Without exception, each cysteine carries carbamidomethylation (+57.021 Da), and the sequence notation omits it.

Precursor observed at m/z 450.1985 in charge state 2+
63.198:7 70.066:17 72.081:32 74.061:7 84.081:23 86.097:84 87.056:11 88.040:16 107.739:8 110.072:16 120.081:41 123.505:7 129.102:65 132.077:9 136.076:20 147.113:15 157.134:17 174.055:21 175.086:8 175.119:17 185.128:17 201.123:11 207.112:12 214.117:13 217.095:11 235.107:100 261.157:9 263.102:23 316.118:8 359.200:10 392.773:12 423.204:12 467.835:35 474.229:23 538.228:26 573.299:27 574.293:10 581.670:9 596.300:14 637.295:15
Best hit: DFVDTM(+15.99)R
Estimated confidence: 95%
Competing matches: none in contention
Formula: C37H58N10O14S; Mass error: -3.4 ppm; Explained intensity: 42%; Bond coverage: 4 of 6; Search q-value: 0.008; Protein: ATP citrate synthase (ASPBRDRAFT_113236, A0A1L9V0Q9); Residues: 503-509; Organism: Aspergillus brasiliensis; Measured neutral mass: 898.382 Da; Residues whose order the peaks leave open: D1-F2, T5-M6
Peaks accounted for: 72.081 V immonium | 74.061 T immonium | 88.040 a1 | 120.081 F immonium | 175.119 y1 | 235.107 a2 | 263.102 b2 | 359.200 y3-64 | 423.204 y3 | 474.229 y4-64 | 538.228 y4 | 573.299 y5-64 | 637.295 y5

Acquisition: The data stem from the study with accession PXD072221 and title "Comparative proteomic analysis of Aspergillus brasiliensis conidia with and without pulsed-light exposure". The sample was prepared from Aspergillus brasiliensis CBS 101740. The sample: strain: CBS 101740; material: conidia; treatment: untreated control; dose: 0 J/cm2. Digestion: trypsin. The measurements were made on Q Exactive HF.